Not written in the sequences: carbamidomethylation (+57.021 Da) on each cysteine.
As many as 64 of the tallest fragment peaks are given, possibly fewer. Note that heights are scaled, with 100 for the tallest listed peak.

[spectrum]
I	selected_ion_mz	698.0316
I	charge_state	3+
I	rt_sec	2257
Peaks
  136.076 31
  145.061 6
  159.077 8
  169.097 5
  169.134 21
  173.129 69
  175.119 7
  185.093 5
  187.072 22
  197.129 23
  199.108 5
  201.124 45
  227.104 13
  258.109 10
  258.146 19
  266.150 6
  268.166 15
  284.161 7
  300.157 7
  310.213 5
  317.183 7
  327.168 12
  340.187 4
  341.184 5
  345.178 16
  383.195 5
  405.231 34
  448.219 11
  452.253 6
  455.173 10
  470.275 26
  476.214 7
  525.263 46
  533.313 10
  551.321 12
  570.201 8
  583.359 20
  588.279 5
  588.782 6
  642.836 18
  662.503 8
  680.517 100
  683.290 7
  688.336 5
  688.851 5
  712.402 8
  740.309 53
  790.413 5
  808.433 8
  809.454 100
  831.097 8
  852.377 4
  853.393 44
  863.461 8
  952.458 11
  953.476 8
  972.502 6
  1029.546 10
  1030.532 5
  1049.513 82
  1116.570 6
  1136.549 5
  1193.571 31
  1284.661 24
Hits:
  DAAPVAPSVPASGYPELPTPR, probability 99%
Modified residues: none
Molecular formula: C94H146N24O30
Theoretical neutral mass: 2091.0637 Da
Mass error: +4.4 ppm
Species: Homo sapiens
Observed mass: 2091.073 Da
Order not shown by the fragments: D1-A2, P4-A6, P7-V9, P10-A11, G13-Y14, P18-P20
Identified fragments: 175.119 y1, 470.275 y4, 583.359 y5, 712.402 y6, 809.454 y7, 405.231 y7^2+, 1029.546 y9, 1116.570 y10, 1284.661 y12, 642.836 y12^2+, 187.072 b2, 258.109 b3, 525.263 b6, 790.413 b9-H2O, 159.077 a2, 266.150 int. PSV-H2O, 268.166 int. APV, 284.161 int. PSV, 340.187 int. PEL, 452.253 int. PVAPS, 476.214 int. PASGY, 551.321 int. PVAPSV, 136.076 Imm-Y

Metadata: Species: Homo sapiens. Acquired with HCD fragmentation.